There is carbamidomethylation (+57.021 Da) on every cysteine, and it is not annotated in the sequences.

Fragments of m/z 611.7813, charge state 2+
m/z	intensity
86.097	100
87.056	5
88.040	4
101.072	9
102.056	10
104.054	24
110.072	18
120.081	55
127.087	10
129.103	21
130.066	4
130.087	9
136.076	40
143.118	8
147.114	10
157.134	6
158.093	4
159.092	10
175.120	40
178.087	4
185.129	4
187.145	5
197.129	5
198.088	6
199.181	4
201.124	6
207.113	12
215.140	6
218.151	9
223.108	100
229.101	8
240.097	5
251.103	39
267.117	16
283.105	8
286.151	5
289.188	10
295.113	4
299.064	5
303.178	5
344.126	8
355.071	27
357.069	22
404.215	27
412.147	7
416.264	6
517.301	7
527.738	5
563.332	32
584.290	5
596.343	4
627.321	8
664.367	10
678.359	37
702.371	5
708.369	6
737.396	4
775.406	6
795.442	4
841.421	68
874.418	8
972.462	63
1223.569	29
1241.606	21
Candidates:
#1 SYMYDFIQR: near certain, 99%
PTMs: none
Calculated monoisotopic mass: 1221.5488 Da
Mass error: -0.7 ppm
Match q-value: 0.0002
Annotated peaks: 86.097 -> imm L/I, 223.108 -> a2, 841.421 -> y6, 972.462 -> y7, 120.081 -> imm F, 136.076 -> imm Y, 175.120 -> y1, 251.103 -> b2, 678.359 -> y5, 563.332 -> y4, 104.054 -> imm M, 267.117 -> int YM-CO, 101.072 -> imm Q, 416.264 -> y3, 286.151 -> y2-NH3, 303.178 -> y2, 158.093 -> y1-NH3, 88.040 -> imm D, 295.113 -> int YM

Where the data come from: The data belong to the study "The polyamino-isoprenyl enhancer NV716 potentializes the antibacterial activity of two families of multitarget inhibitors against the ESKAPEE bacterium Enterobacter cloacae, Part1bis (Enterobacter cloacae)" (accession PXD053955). Organism: Enterobacter cloacae. Experimental condition: strain: ATCC 23355; material: cell lysate; extract: streptavidin enrichment of click-labelled proteins. Digestion of the proteins employed trypsin. Instrument used: Q Exactive Plus. Fragment m/z values are singly charged equivalents where a charge could be assigned, and as recorded otherwise.